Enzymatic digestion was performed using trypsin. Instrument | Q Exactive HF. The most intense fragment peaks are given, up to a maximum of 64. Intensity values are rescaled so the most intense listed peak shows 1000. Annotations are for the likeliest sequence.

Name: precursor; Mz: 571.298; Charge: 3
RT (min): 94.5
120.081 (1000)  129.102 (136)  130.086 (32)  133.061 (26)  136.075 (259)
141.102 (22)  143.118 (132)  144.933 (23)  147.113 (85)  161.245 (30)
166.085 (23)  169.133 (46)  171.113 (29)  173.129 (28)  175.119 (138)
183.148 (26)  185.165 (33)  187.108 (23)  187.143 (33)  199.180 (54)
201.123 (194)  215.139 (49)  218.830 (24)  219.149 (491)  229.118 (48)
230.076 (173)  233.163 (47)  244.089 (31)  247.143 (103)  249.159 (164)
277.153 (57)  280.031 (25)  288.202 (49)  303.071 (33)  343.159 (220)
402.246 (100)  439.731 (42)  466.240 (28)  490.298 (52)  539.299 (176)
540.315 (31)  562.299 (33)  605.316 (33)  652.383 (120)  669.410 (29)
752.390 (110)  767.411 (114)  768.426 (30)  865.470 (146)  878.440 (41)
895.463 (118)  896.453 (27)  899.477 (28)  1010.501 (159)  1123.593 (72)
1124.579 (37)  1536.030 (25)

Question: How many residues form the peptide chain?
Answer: Peptide length = 14 residues.

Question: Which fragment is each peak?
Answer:
120.081 → imm. F
175.119 → y(1)
201.123 → DL-CO internal
219.149 → a(2)
229.118 → DL internal
230.076 → ND internal
244.089 → DQ internal
247.143 → b(2)
288.202 → y(2)
343.159 → NDL internal
402.246 → y(3)
439.731 → y(7)-NH3(2+)
539.299 → y(4)
562.299 → y(9)(2+)
652.383 → y(5)
767.411 → y(6)
768.426 → y(6) M+1
878.440 → y(7)-NH3
895.463 → y(7)
896.453 → y(7) M+1
1010.501 → y(8)
1123.593 → y(9)
1124.579 → y(9) M+1

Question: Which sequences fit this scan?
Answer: FVNDLLDQDIHNLR - 99%

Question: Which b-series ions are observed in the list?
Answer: b2.

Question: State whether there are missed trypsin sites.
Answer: Zero.

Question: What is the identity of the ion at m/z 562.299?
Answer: m/z 562.299 is due to y(9)(2+), that is, the last 9 residues (LDQDIHNLR), charge 2+.

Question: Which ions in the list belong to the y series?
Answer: y1, y2, y3, y4, y5, y6, y7, y8 and y9.